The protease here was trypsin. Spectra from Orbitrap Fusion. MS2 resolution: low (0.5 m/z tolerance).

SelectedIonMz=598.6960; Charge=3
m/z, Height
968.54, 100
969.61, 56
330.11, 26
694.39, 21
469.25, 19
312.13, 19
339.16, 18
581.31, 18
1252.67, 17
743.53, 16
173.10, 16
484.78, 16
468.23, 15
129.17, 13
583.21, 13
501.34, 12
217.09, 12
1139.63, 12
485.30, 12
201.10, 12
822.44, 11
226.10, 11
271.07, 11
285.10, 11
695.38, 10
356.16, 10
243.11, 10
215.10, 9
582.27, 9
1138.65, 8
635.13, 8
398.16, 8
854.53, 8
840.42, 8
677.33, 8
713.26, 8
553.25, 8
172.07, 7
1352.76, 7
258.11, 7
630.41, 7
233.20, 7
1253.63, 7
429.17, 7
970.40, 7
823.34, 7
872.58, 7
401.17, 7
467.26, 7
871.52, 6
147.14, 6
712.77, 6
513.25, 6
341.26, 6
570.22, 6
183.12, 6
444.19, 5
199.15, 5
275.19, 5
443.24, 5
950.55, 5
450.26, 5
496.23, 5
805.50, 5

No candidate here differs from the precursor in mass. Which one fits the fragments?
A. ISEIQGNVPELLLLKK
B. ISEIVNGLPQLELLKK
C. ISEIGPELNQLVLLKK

B; ISEIVNGLPQLELLKK.

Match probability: 99%
Explained peaks: 147.14 = y1, 173.10 = a2, 183.12 = b2-18, 201.10 = b2, 258.11 = y2-17, 275.19 = y2, 312.13 = b3-18, 330.11 = b3, 443.24 = b4, 484.78 = y8^2, 501.34 = y4, 583.21 = b11^2, 630.41 = y5, 713.26 = b7, 743.53 = y6, 854.53 = y7-17, 871.52 = y7, 950.55 = y8-18, 968.54 = y8, 969.61 = y8 13C, 1138.65 = y10, 1252.67 = y11, 1253.63 = y11 13C